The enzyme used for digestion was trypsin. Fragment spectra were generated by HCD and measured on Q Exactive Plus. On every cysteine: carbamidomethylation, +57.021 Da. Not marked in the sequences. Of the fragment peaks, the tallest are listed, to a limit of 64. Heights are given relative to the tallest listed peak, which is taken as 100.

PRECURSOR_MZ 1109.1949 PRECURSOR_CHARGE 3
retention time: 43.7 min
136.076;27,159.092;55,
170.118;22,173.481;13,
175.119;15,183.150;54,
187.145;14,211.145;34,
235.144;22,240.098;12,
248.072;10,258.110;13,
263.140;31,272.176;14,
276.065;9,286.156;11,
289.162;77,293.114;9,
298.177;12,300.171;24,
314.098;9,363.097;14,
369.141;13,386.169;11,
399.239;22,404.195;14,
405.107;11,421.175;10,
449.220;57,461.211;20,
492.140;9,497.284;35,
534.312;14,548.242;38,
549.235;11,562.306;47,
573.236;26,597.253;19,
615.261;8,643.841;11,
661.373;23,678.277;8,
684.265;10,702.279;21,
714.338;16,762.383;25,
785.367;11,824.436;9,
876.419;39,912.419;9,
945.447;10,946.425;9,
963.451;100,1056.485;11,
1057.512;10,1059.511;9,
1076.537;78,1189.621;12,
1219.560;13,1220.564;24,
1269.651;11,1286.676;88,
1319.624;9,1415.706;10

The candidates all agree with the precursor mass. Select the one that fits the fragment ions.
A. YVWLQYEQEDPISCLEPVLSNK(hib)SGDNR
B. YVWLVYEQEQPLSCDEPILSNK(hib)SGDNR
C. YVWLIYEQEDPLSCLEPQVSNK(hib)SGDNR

(B)

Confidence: 90%
Fragment ions:
175.119 → y1
289.162 → y2
461.211 → y4
548.242 → y5
762.383 → y6
876.419 → y7
963.451 → y8
1076.537 → y9
1189.621 → y10
1286.676 → y11
643.841 → y11(2+)
1415.706 → y12
263.140 → b2
449.220 → b3
562.306 → b4
661.373 → b5
824.436 → b6
945.447 → y8-H2O
946.425 → y8-NH3
1059.511 → y9-NH3
1269.651 → y11-NH3
235.144 → a2
534.312 → a4
183.150 → PL-CO internal
211.145 → PL internal
240.098 → EQ-H2O internal
248.072 → SC internal
258.110 → EQ internal
272.176 → WL-CO internal
276.065 → CD internal
286.156 → VW internal
293.114 → YE internal
298.177 → PLS internal
300.171 → WL internal
363.097 → SCD internal
386.169 → QEQ internal
399.239 → VWL internal
405.107 → CDE internal
421.175 → YEQ internal
492.140 → SCDE internal
573.236 → PLSCD internal
702.279 → PLSCDE internal
136.076 → imm. Y
159.092 → imm. W